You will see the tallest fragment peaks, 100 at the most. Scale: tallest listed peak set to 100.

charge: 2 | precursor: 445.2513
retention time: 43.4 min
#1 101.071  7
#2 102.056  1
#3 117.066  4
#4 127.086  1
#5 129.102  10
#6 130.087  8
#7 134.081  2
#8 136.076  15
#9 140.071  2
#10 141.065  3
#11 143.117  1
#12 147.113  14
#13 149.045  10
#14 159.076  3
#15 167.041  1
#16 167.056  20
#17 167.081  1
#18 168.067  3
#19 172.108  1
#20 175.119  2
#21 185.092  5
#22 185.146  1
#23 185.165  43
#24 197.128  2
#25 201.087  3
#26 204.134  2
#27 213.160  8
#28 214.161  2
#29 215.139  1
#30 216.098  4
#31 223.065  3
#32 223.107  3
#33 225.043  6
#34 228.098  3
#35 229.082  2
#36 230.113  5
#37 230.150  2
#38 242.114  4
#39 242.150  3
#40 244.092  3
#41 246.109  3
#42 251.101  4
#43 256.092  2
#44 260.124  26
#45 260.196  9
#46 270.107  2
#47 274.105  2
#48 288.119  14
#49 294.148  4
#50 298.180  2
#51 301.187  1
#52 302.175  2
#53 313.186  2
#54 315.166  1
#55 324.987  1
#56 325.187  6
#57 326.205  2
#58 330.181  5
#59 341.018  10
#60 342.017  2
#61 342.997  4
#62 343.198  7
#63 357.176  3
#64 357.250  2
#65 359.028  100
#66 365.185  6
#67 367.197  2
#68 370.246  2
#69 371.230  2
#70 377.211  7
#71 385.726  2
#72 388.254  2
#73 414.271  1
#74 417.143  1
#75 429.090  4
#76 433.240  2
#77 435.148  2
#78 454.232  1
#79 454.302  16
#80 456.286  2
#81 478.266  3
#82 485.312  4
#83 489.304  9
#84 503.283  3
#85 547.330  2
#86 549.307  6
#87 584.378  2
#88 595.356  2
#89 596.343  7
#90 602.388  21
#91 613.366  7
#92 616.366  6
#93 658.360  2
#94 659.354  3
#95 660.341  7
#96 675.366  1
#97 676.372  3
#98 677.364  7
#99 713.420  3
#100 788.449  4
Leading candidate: (cam)-TELTQIK (medium, 75%) / TE(cam)LTQIK (very low, 10%)
The fragments leave the site open.
From protein: RNA-binding protein Raly (RALY, Q9UKM9)
Location: 192-198
Taxon: Homo sapiens
Observed mass: 888.488 Da
Marked peaks (best match):
ion	m/z
immonium Q	101.071
immonium E	102.056
y1-H2O	129.102
y1-NH3	130.087
y1	147.113
b1	159.076
a2	260.124
y2	260.196
b2-H2O	270.107
b2	288.119
y3-H2O	370.246
y3-NH3	371.230
y3	388.254
y4	489.304
y5-H2O	584.378
y5	602.388
y6-H2O	713.420

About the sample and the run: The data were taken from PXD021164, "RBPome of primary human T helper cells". Sample from Homo sapiens. The study maps RNA-binding proteins (the RBPome) of primary T helper cells by UV crosslinking followed by oligo-dT RNA interactome capture and orthogonal organic phase separation. This human RNA interactome capture subset compares UV-crosslinked with non-crosslinked CD4+ T cell blasts cultured under TH0 conditions from separate donors, plus one induced regulatory T cell sample. Conditions of this sample: material: induced regulatory CD4+ T cells; treatment: UV crosslinking; extract: oligo-dT RNA interactome capture eluate, RNase treated. The proteins were cleaved with trypsin. Setup: Q Exactive HF, HCD.